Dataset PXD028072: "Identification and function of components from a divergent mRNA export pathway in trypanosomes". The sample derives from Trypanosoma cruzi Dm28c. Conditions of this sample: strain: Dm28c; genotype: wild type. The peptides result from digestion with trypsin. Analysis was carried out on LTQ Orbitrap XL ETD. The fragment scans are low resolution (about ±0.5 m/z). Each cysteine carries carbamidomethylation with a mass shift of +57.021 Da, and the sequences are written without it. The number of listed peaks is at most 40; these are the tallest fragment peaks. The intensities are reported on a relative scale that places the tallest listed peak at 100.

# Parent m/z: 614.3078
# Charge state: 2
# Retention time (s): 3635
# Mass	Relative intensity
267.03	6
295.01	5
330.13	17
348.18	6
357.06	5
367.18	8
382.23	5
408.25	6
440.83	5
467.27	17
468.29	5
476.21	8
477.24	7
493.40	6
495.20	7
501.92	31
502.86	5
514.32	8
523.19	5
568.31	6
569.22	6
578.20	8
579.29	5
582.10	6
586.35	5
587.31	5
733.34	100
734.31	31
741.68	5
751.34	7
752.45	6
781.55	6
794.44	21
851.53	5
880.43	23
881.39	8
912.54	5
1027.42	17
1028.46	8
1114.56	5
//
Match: ISFFPLDTCK
Conf.: 0.99
Molecular formula: C57H86N12O16S; Theoretical neutral mass: 1226.6005 Da; Mass error: +0.4 ppm; Share of listed intensity explained: 60%; Cleavages seen: 6 of 9; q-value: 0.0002; Protein's organism: Trypanosoma cruzi; Residues the ladder does not order: P5-L6, T8-K10
Peak labels:
b3-H2O: 330.13
b3: 348.18
y6^2: 367.18
y3: 408.25
y7^2: 440.83
a4: 467.27
b4: 495.20
y8^2: 514.32
y4: 523.19
y6: 733.34
y6 M+1: 734.31
y7: 880.43
y7 M+1: 881.39
y8: 1027.42
y8 M+1: 1028.46
y9: 1114.56